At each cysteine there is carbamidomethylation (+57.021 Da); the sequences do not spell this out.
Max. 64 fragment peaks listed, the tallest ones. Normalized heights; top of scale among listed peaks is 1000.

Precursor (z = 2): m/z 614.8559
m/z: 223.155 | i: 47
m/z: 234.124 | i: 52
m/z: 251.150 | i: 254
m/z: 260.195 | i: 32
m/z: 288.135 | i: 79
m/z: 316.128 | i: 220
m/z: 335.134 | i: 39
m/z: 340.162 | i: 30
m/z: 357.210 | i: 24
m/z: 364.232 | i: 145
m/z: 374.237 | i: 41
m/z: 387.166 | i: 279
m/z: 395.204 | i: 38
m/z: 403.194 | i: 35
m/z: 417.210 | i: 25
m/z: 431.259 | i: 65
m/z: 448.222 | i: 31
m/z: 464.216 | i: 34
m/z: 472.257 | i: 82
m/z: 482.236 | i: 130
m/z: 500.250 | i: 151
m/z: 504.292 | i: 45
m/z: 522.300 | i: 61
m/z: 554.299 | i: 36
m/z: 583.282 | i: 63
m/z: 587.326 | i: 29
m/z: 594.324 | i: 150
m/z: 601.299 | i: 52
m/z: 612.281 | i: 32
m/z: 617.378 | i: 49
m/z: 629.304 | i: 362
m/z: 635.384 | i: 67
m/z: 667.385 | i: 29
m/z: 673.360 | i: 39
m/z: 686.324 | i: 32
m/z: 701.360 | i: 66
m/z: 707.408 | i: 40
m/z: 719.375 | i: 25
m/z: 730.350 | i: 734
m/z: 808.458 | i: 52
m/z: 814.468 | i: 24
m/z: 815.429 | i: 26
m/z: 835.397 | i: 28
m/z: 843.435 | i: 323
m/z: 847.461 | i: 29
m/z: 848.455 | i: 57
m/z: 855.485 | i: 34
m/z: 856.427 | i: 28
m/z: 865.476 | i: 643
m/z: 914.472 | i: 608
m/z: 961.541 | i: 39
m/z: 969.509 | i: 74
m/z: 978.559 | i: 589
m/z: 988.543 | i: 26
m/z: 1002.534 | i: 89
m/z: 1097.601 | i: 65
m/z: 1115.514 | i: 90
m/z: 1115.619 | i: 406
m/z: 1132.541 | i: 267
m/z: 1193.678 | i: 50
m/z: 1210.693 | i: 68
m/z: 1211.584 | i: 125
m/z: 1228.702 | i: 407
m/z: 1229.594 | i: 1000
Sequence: LHIGTIYGNLK (0.99)
PTMs: none
Molecular formula: C57H93N15O15
Calculated mass: 1227.6976 Da
Bond coverage: 9 of 10
Protein: Alanine--tRNA ligase, cytoplasmic (Aars1, Q8BGQ7)
Position in protein: 574-584
Peptide ends: one end was not made by the enzyme
Order not shown by the fragments: L10-K11
Fragment annotation:
| m/z | ion |
|---|---|
| 260.195 | y(2) |
| 374.237 | y(3) |
| 431.259 | y(4) |
| 594.324 | y(5) |
| 707.408 | y(6) |
| 808.458 | y(7) |
| 865.476 | y(8) |
| 978.559 | y(9) |
| 1115.619 | y(10) |
| 251.150 | b(2) |
| 364.232 | b(3) |
| 522.300 | b(5) |
| 635.384 | b(6) |
| 969.509 | b(9) |
| 357.210 | y(3)-NH3 |
| 847.461 | y(8)-H2O |
| 848.455 | y(8)-NH3 |
| 961.541 | y(9)-NH3 |
| 1097.601 | y(10)-H2O |
| 504.292 | b(5)-H2O |
| 617.378 | b(6)-H2O |
| 223.155 | a(2) |
| 1228.702 | prec |
| 335.134 | int(YGN) |

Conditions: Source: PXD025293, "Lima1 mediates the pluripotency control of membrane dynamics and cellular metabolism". Origin (species): Mus musculus. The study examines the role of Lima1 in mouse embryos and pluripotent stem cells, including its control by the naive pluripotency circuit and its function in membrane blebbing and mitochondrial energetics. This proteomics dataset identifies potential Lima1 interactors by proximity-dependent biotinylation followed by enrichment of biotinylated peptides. Experimental condition: treatment: proximity-dependent biotinylation of Lima1 interactors; extract: anti-biotin antibody enrichment of biotinylated peptides. Cleaved with trypsin. Spectra from timsTOF Pro. Fragment peaks have been charge-reduced to 1+ wherever their charge could be determined.